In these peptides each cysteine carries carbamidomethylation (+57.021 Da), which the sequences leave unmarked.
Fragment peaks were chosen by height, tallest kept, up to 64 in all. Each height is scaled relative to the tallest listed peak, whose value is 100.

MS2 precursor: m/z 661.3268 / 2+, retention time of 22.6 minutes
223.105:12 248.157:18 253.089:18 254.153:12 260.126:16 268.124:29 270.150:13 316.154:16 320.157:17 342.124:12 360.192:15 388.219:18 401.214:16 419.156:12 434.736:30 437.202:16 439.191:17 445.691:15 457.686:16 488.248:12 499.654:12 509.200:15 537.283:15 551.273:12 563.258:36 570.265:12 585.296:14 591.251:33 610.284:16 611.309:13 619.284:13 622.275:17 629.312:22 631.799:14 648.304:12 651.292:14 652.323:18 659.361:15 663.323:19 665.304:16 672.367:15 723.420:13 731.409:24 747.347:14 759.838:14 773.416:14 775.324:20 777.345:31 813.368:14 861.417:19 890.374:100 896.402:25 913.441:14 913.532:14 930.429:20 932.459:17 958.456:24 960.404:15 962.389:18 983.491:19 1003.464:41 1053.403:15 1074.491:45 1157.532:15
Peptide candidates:
1. [Gln->pyro-Glu]-QGVADHANNLATK (99%)
Mods: cyclisation to pyroglutamate on the N-terminus
Chemical formula: C55H88N18O20
Theoretical neutral mass: 1320.6422 Da
Precursor error: -2.4 ppm
Bonds covered: 7 of 12
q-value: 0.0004
Precursor neutral mass: 1320.639 Da
Residues whose order the peaks leave open: Q1-V3, A7-N9, T12-K13
Assigned peaks:
248.16,y2
268.12,b3
434.74,y8++
445.69,b9++
563.26,a6
591.25,b6
652.32,p-H2O++
731.41,y7
890.37,b9
983.49,y9
1003.46,b10
1074.49,b11
1157.53,b12-H2O

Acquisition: The sample is from Arabidopsis thaliana. GS-tagged KNL2 was affinity-purified on IgG magnetic beads from PSB-D cell extracts, separated by SDS-PAGE, and the gel lanes were sliced and digested in-gel with trypsin. Peptides were run on a C18 nanoLC coupled to a maXis plus UHR-QTOF with DDA and CID. Sample details: extract: IgG bead affinity purification, in-gel tryptic digest. Protease used: trypsin. Spectra from maXis.